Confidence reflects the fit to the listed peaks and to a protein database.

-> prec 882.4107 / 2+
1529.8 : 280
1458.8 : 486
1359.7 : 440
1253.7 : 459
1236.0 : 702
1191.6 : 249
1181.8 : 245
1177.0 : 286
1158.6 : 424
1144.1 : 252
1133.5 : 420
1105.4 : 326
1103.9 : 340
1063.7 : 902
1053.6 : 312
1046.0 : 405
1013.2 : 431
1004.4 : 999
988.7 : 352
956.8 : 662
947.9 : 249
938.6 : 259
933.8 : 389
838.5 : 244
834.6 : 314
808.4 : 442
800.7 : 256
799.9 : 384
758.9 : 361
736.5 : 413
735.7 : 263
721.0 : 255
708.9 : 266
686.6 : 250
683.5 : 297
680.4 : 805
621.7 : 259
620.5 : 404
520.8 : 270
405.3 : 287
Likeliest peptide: FESELSDPVELLVAES
Conf.: probable
Mods: none
Elemental formula: C78H122N16O30
Matched intensity: 30%
Backbone bonds with an ion: 7 of 15
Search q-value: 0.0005
From protein: Alpha-1B-glycoprotein (A1BG, P04217)
Observed mass: 1762.807 Da
Specificity: one end was not made by the enzyme
Order not shown by the fragments: F1-L5, S6-D7, P8-V9, E15-S16
Interpreted peaks: 405.3 -> y4, 808.4 -> b7, 938.6 -> y9-H2O, 956.8 -> y9, 1004.4 -> b9, 1133.5 -> b10, 1158.6 -> y11, 1359.7 -> b12, 1458.8 -> b13, 1529.8 -> b14

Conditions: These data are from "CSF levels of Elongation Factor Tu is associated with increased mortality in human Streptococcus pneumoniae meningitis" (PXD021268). Sample: Homo sapiens. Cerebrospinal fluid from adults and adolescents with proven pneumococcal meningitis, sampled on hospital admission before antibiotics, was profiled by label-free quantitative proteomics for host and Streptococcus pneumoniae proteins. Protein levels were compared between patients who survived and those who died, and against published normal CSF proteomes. Conditions of this sample: material: cerebrospinal fluid; clinical group: pneumococcal meningitis; time: hospital admission, before antibiotics. enzyme=trypsin. Acquisition: CID on LTQ Orbitrap. MS2 resolution: low (0.5 m/z tolerance).